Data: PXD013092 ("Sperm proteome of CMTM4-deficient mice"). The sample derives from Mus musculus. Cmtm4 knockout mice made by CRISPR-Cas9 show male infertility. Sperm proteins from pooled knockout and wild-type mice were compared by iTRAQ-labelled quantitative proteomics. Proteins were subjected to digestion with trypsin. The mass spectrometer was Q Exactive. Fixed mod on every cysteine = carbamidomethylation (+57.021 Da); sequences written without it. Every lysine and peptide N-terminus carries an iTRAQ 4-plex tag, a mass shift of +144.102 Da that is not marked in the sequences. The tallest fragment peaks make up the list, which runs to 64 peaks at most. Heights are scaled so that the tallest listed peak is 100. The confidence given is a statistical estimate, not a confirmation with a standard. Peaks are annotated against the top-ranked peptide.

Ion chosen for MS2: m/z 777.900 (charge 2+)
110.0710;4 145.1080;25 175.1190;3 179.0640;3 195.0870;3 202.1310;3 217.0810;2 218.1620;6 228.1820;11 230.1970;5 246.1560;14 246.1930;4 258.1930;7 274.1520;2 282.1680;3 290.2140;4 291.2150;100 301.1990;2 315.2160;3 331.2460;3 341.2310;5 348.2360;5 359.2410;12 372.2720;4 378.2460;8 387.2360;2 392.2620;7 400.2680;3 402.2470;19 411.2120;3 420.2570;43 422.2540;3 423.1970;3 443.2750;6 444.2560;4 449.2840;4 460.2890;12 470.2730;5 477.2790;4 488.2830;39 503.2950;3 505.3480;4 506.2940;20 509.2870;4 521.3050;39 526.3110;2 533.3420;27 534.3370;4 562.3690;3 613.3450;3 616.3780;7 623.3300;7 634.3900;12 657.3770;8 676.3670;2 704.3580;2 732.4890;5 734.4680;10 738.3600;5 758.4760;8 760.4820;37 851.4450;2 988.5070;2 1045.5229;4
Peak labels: 291.2150 [y(1) +K], 422.2540 [y(2) +M], 509.2870 [y(3) +S], 623.3300 [y(4) +N], 738.3600 [y(5) +D], 851.4450 [y(6) +I], 988.5070 [y(7) +H], 1045.5229 [y(8) +G], 282.1680 [b(1) +H], 411.2120 [b(2) +E], 704.3580 [b(5) +VGH], 676.3670 [a(5)], 423.1970 [internal-EVGH], 110.0710 [imm. H], 145.1080 [tag ion]
Top candidate: HEVGHIDNSMK [high]
Monoisotopic mass: 1553.7864 Da
Share of listed intensity explained: 28%
Cleavages seen: 10 of 10
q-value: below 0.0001
Protein: Endoplasmic reticulum-Golgi intermediate compartment protein 1 (Ergic1, Q9DC16)
Order taken from the database: none